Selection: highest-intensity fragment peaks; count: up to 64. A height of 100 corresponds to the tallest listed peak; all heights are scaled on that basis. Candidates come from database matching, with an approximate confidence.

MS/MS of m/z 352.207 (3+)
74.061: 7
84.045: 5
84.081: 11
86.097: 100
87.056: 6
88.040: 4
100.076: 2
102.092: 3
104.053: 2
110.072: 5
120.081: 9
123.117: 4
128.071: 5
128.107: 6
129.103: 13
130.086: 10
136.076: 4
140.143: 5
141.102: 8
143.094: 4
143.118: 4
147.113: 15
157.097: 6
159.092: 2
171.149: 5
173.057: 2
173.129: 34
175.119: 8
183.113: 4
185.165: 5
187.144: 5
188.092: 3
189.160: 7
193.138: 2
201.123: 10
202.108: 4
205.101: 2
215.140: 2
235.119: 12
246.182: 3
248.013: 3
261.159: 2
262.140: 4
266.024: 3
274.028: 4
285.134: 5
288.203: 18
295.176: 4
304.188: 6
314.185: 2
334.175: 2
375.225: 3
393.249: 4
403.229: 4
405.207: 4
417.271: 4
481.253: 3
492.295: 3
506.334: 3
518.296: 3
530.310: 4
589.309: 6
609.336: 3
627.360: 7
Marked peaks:
ion	m/z
y1++	74.061
imm K-NH3	84.081
imm L/I	86.097
imm N	87.056
imm H	110.072
imm F	120.081
y1-H2O	129.103
y1-NH3	130.086
y1	147.113
a2	173.129
b2-H2O	183.113
b2	201.123
internal-PH	235.119
y2	246.182
internal-HF	285.134
y5++	314.185
y3	393.249
internal-PHFV	481.253
y4	530.310
y5	627.360
Peptide candidates: {"ISLNPHFVK": "firm"}
Modified residues: none; Chemical formula: C50H79N13O12; Theoretical neutral mass: 1053.5971 Da; Matched intensity: 59%; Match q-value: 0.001; Measured neutral mass: 1053.599 Da; Termini: one end was not made by the enzyme; Residues whose order the peaks leave open: I1-S2, L3-N4

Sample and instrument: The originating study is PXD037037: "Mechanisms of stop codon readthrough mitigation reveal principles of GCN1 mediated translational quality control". Organisms in this study: Caenorhabditis elegans and Homo sapiens. Digestion was done with trypsin. Which instrument and fragmentation? Q Exactive HF and HCD.